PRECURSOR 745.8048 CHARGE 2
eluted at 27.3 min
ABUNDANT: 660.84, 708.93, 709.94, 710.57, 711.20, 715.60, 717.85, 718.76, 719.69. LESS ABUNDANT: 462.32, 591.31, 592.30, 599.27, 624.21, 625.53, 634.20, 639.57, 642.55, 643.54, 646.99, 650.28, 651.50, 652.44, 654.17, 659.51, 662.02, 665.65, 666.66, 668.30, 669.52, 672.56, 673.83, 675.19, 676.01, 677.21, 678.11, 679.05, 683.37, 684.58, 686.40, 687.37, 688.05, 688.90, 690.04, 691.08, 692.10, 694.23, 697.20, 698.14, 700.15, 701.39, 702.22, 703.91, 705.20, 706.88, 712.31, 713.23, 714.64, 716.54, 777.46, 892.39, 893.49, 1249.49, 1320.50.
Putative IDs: {"AVANY[+79.9663]DSVEEGEK": 0.99}
Formula: C59H92N15O28P; Calculated mass: 1489.5974 Da; Explained intensity: 26%; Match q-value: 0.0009
Assigned peaks:
  462.32 y4
  591.31 y5
  599.27 b5
  625.53 y10++
  660.84 y11++
  672.56 y6-H2O
  686.40 a6
  697.20 b6-NH3
  710.57 y12++
  777.46 y7
  892.39 y8
  893.49 y8 isotope
  1249.49 y10
  1320.50 y11

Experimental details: Sample source (organism): Homo sapiens. Sample details: strain: HEK293 SHP2 knockout; material: cells; genotype: SHP2 C459S/D425A substrate-trapping mutant; treatment: EGF; extract: global, PT66 phosphotyrosine antibody and PolyMAC enrichment. The proteins had been digested by trypsin. Spectra were recorded on LTQ Orbitrap Velos using CID fragmentation. Fragment m/z values are accurate only to about 0.5.